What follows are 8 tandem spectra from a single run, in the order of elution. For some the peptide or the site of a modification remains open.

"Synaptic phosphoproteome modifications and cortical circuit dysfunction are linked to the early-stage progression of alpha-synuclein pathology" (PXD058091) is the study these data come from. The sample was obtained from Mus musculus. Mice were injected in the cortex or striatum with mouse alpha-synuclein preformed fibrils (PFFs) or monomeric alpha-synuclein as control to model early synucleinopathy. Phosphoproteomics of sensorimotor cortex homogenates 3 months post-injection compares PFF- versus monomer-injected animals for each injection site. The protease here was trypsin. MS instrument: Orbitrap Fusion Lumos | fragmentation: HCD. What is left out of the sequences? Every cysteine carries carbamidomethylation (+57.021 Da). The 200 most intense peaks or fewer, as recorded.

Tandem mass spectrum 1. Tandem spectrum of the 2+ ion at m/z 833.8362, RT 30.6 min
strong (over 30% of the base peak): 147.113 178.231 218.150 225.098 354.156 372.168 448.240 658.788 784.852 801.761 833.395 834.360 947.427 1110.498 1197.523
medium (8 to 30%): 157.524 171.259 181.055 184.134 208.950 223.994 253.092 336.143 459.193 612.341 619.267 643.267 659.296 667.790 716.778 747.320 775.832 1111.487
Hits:
1. FSHSYLSDS[Phospho]DTEAK - 0.55
2. FSHSYLS[Phospho]DSDTEAK - 0.45
These differ only in where the modification sits.
Species: Mus musculus
Fragment annotation (top candidate):
mz,ion
147.113,y1 +K
218.150,y2 +A
448.240,y4 +TE
716.778,y12++
372.168,b3 +FSH
459.193,b4 +S
747.320,y7-H3PO4
947.427,y9-H3PO4
1110.498,y10-H3PO4
1197.523,y11-H3PO4
667.790,y12-H3PO4++
354.156,b3-H2O
784.852,precursor-H3PO4++
225.098,int SH

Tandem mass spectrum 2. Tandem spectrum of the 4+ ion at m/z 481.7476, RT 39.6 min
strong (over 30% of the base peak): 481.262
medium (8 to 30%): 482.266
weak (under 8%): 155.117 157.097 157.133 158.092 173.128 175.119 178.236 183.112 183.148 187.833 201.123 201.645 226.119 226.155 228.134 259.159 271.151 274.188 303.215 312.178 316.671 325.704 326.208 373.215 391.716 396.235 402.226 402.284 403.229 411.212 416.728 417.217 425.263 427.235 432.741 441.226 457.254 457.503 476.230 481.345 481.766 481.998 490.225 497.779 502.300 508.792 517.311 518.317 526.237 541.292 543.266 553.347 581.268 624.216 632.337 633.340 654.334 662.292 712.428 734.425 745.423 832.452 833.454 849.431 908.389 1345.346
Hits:
1. M[Oxidation]KSVGILSPSYT[Phospho]LLYR - 0.35
2. M[Oxidation]KSVGILSPS[Phospho]YTLLYR - 0.25
3. M[Oxidation]KSVGILSPSY[Phospho]TLLYR - 0.25
These differ only in where the modification sits.
Species: Mus musculus
Fragment annotation (top candidate):
mz,ion
175.119,y1 +R
632.337,b6
316.671,b6++
745.423,b7 +L
373.215,b7++
832.452,b8 +S
416.728,b8++
158.092,y1-NH3
581.268,y9-H2O++
457.254,precursor-H3PO4++++
457.503,precursor-H3PO4++++ M+1
633.340,b6 M+1
833.454,b8 M+1

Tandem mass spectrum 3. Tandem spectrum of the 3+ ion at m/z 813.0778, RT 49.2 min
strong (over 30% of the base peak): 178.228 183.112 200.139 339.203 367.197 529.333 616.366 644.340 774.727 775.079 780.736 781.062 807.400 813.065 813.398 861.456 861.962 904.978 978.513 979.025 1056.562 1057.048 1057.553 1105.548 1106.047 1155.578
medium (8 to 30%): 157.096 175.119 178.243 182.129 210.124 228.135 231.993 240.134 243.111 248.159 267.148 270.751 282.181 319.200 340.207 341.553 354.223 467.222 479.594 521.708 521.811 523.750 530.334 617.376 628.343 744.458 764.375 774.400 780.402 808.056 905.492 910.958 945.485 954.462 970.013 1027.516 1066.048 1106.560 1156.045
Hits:
1. QVGVFSPARS[Phospho]PGTEEAKSPLATK - 0.65
2. QVGVFS[Phospho]PARSPGTEEAKSPLATK - 0.10
3. QVGVFSPARSPGT[Phospho]EEAKSPLATK - 0.10
These differ only in where the modification sits.
Species: Mus musculus
Fragment annotation (top candidate):
mz,ion
248.159,y2 +TK
319.200,y3 +A
529.333,y5 +PL
616.366,y6 +S
744.458,y7 +K
1027.516,y19++
1105.548,y21++ +GV
228.135,b2 +QV
1056.562,y10-NH3
861.456,y17-H3PO4++
904.978,y18-H3PO4++
978.513,y19-H3PO4++
210.124,b2-H2O
267.148,b3-H2O
367.197,b4-NH3
200.139,a2
780.402,precursor-H3PO4+++
807.400,precursor-NH3+++
282.181,int PLA
530.334,y5 M+1
780.736,precursor-H3PO4+++ M+1
861.962,y17-H3PO4++ M+1
1106.047,y21++ M+1

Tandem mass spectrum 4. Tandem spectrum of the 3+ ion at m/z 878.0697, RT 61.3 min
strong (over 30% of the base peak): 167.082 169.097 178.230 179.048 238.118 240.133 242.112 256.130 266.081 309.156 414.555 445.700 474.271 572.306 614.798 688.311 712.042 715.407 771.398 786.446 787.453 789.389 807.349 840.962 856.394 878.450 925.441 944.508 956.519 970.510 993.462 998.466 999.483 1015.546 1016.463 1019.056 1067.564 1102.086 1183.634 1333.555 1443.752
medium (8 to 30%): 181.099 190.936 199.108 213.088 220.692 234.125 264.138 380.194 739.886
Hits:
1. NFSVGRQSS[Phospho]APAS[Phospho]PAASAAGLAGQAAK - 0.40
2. NFSVGRQS[Phospho]S[Phospho]APASPAASAAGLAGQAAK - 0.15
3. NFSVGRQS[Phospho]SAPAS[Phospho]PAASAAGLAGQAAK - 0.15
4. NFS[Phospho]VGRQSS[Phospho]APASPAASAAGLAGQAAK - 0.05
These differ only in where the modification sits.
Fragment annotation (top candidate):
mz,ion
474.271,y5
715.407,y8 +GLA
786.446,y9 +A
944.508,y11 +SA
1015.546,y12 +A
1183.634,y14 +PA
789.389,b7
771.398,b7-H2O
234.125,a2
787.453,y9 M+1

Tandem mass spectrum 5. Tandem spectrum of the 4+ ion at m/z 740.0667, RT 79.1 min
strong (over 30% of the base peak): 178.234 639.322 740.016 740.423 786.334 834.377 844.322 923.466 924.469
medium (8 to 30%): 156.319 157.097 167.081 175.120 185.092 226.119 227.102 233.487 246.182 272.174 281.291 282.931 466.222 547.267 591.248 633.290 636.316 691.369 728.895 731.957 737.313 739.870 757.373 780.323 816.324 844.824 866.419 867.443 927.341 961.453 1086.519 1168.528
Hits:
1. MKDSENKGASS[Phospho]PDMEPSYGGGLFDMVK - 0.65
2. MKDSENKGAS[Phospho]SPDMEPSYGGGLFDMVK - 0.20
These differ only in where the modification sits.
Species: Mus musculus
Fragment annotation (top candidate):
mz,ion
246.182,y2 +VK
639.322,y5 +FDM
923.466,y9
1086.519,y10 +Y
591.248,b5
961.453,b9
844.322,b15++
927.341,b17-H2O++
844.824,b15++ M+1
924.469,y9 M+1

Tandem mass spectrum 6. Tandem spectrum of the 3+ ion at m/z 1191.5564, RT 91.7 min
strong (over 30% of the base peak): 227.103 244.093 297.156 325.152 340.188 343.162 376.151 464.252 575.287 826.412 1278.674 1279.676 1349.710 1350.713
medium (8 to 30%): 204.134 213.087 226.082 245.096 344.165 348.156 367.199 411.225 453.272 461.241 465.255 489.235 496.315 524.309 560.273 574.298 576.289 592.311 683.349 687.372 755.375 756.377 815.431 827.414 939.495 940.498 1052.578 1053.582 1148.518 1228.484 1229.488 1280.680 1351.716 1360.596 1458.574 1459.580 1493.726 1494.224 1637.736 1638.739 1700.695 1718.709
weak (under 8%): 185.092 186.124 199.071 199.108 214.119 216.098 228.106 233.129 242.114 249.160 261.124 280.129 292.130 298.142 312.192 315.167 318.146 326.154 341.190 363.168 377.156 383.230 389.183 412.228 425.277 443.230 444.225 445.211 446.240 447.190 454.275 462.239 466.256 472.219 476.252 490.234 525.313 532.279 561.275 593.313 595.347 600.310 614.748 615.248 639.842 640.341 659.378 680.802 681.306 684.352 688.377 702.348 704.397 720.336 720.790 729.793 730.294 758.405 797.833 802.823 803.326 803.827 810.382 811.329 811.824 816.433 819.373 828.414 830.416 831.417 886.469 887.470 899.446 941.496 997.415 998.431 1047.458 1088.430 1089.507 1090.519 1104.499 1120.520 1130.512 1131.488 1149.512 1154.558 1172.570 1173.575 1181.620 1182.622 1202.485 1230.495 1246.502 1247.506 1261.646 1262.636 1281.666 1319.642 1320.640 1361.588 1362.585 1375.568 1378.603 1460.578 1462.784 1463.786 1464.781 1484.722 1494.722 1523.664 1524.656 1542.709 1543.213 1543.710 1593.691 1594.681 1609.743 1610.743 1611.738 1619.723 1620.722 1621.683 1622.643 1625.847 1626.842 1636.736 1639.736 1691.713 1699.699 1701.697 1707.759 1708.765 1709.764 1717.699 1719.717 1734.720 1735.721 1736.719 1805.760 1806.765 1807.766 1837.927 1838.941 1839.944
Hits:
1. ENVFPGS[Phospho]TTRTFCGTPDYIAPEIIAYQPYGK - 0.40
2. ENVFPGSTTRTFCGT[Phospho]PDYIAPEIIAYQPYGK - 0.15
3. ENVFPGST[Phospho]TRTFCGTPDYIAPEIIAYQPYGK - 0.15
4. ENVFPGSTTRT[Phospho]FCGTPDYIAPEIIAYQPYGK - 0.15
These differ only in where the modification sits.
Species: Mus musculus
Fragment annotation (top candidate):
mz,ion
204.134,y2 +GK
367.199,y3 +Y
464.252,y4 +P
592.311,y5 +Q
755.375,y6 +Y
826.412,y7 +A
939.495,y8 +I
1052.578,y9 +I
1181.620,y10 +E
1278.674,y11 +P
639.842,y11++
1349.710,y12 +A
1462.784,y13 +I
1625.847,y14 +Y
1837.927,y16 +PD
244.093,b2 +EN
343.162,b3 +V
1735.721,b15
186.124,y2-H2O
446.240,y4-H2O
575.287,y5-NH3
1261.646,y11-NH3
226.082,b2-H2O
325.152,b3-H2O
472.219,b4-H2O
1172.570,b11-H3PO4
1319.642,b12-H3PO4
1637.736,b15-H3PO4
1717.699,b15-H2O
819.373,b15-H3PO4++
216.098,a2
315.167,a3
185.092,int PD-CO
199.108,int TP
213.087,int PD
214.119,int NV
227.103,int PE
233.129,int PY-CO
261.124,int PY
280.129,int APE-H2O
292.130,int YQ
298.142,int APE
318.146,int PYG
340.188,int PEI
363.168,int AYQ
376.151,int PDY
389.183,int YQP
411.225,int IAPE
453.272,int PEII
476.252,int IAYQ
489.235,int PDYI
524.309,int PEIIA
560.273,int PDYIA
687.372,int PEIIAY
228.106,int PE M+1
245.096,b2 M+1
326.154,b3-H2O M+1
341.190,int PEI M+1
344.165,b3 M+1
377.156,int PDY M+1
412.228,int IAPE M+1
454.275,int PEII M+1
465.255,y4 M+1
466.256,y4 M+2
525.313,int PEIIA M+1
561.275,int PDYIA M+1
576.289,y5-NH3 M+1
593.313,y5 M+1
640.341,y11++ M+1
688.377,int PEIIAY M+1
756.377,y6 M+1
827.414,y7 M+1
828.414,y7 M+2
940.498,y8 M+1
941.496,y8 M+2
1053.582,y9 M+1
1173.575,b11-H3PO4 M+1
1182.622,y10 M+1
1279.676,y11 M+1
1280.680,y11 M+2
1320.640,b12-H3PO4 M+1
1350.713,y12 M+1
1351.716,y12 M+2
1463.786,y13 M+1
1464.781,y13 M+2
1626.842,y14 M+1
1638.739,b15-H3PO4 M+1
1639.736,b15-H3PO4 M+2
1718.709,b15-H2O M+1
1719.717,b15-H2O M+2
1736.719,b15 M+1
1838.941,y16 M+1
1839.944,y16 M+2

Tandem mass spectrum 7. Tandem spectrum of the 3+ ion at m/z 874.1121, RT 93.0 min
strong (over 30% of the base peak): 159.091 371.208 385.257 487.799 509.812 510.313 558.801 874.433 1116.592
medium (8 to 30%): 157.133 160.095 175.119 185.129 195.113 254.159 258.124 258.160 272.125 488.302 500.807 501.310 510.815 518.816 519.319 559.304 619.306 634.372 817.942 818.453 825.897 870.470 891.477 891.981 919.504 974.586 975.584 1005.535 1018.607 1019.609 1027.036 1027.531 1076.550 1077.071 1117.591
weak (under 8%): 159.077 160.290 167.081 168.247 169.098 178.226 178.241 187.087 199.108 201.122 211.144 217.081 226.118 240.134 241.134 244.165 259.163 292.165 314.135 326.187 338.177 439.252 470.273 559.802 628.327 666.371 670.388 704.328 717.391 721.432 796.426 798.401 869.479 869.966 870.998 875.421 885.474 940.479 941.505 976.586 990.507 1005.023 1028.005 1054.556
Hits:
1. LAWVGDVFTTTPTDPRPLTS[Phospho]PLR - 0.80
2. LAWVGDVFTTTPTDPRPLT[Phospho]SPLR - 0.10
These differ only in where the modification sits.
Species: Mus musculus
Fragment annotation (top candidate):
mz,ion
175.119,y1 +R
385.257,y3 +PL
1116.592,y9
558.801,y9++
940.479,y16++
185.129,b2 +LA
371.208,b3 +W
470.273,b4 +V
1018.607,y9-H3PO4
509.812,y9-H3PO4++
666.371,y12-H3PO4++
817.942,y15-H3PO4++
891.477,y16-H3PO4++
1027.036,y19-H3PO4++
157.133,a2
199.108,int TP
211.144,int PL
217.081,int TD
254.159,int PR
258.124,int AW
272.125,int VGD
314.135,int PTD
159.091,imm(W)
160.095,imm(W) M+1
510.313,y9-H3PO4++ M+1
510.815,y9-H3PO4++ M+2
559.304,y9++ M+1
559.802,y9++ M+2
891.981,y16-H3PO4++ M+1
1019.609,y9-H3PO4 M+1
1027.531,y19-H3PO4++ M+1
1117.591,y9 M+1

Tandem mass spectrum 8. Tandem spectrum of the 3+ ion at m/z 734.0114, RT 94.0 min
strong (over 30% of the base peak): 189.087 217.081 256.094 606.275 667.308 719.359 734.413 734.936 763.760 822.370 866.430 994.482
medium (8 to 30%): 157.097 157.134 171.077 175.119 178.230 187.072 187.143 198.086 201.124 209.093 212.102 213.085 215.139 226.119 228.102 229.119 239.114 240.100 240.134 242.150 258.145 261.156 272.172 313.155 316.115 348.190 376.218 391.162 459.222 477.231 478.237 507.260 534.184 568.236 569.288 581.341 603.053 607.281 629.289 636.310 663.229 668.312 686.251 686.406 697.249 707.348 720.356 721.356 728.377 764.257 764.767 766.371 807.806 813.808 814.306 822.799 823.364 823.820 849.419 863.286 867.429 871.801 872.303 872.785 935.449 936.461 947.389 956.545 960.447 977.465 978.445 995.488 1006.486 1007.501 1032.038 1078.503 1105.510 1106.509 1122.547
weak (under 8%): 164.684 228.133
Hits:
1. AGS[Phospho]PGSEVVTLQQFLEESNK - 0.80
2. AGSPGS[Phospho]EVVTLQQFLEESNK - 0.15
These differ only in where the modification sits.
Species: Mus musculus
Fragment annotation (top candidate):
mz,ion
261.156,y2 +NK
348.190,y3 +S
477.231,y4 +E
606.275,y5 +E
719.359,y6 +L
866.430,y7 +F
994.482,y8 +Q
1122.547,y9 +Q
459.222,y4-H2O
977.465,y8-NH3
1105.510,y9-NH3
198.086,b3-H3PO4
568.236,b7-H3PO4
667.308,b8-H3PO4
766.371,b9-H3PO4
947.389,b10-H2O
478.237,y4 M+1
607.281,y5 M+1
668.312,b8-H3PO4 M+1
720.356,y6 M+1
721.356,y6 M+2
867.429,y7 M+1
995.488,y8 M+1
1106.509,y9-NH3 M+1